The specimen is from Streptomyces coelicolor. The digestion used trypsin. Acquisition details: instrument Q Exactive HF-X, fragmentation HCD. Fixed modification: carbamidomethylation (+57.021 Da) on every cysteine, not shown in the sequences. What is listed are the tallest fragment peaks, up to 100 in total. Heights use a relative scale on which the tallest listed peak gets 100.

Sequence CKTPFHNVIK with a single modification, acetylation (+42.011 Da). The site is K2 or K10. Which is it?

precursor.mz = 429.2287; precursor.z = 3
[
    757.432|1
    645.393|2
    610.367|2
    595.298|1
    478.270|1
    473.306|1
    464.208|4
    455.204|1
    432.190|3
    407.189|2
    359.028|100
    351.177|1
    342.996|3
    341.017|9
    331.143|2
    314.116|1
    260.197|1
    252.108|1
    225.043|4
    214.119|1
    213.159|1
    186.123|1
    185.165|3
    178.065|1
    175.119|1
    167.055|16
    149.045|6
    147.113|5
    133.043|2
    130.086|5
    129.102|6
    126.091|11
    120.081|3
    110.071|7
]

The site is K2: CK[+42.0106]TPFHNVIK. Modification at K2 explains y1 at 147.113, b3 at 432.190 and b7(2+) at 464.208; modification at K10 does not.

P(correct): 0.98
Ions assigned:
m/z 126.091: imm K(ac)-17
m/z 110.071: imm H
m/z 129.102: y1-18
m/z 130.086: y1-17
m/z 147.113: y1
m/z 464.208: b7(2+)
m/z 120.081: imm F
m/z 432.190: b3
m/z 133.043: a1
m/z 610.367: y5
m/z 331.143: b2
m/z 407.189: b6(2+)
m/z 595.298: internal PFHNV
m/z 314.116: b2-17
m/z 260.197: y2
m/z 757.432: y6
m/z 473.306: y4
m/z 455.204: b7-18(2+)
m/z 478.270: y8(2+)
m/z 351.177: internal HNV